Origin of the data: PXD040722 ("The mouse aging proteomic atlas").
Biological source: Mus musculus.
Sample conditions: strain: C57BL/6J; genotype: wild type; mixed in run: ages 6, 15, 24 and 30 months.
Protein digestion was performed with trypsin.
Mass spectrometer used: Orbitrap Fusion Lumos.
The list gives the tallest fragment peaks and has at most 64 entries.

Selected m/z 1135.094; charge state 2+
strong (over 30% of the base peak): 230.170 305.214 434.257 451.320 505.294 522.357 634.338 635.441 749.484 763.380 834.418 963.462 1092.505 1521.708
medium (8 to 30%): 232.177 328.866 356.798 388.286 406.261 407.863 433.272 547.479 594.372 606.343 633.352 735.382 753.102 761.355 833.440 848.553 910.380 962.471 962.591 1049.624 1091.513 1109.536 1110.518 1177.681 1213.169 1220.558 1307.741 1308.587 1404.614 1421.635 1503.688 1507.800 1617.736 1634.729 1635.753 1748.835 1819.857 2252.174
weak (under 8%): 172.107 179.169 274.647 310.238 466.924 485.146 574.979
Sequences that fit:
* (+304.21)-Q(+0.98)AEEAEEQSNVNLAK(+304.21), 0.95
Mods: a TMTpro tag on the N-terminus, deamidation on Q1 and a TMTpro tag on K15
Calculated mass: 2268.1731 Da
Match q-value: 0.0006
Assignments: y1 (451.320), y2 (522.357), b6 (963.462), b1 (434.257), b7 (1092.505), b4 (763.380), y4 (749.484), b5 (834.418), b3 (634.338), y3 (635.441), b2 (505.294), whole tag (305.214), b10 (1421.635), b8 (1220.558), y5 (848.553), y7 (1049.624), y6 (962.591), b10-NH3 (1404.614), a1 (406.261), b11-NH3 (1503.688), y8 (1177.681), a3 (606.343), a4 (735.382)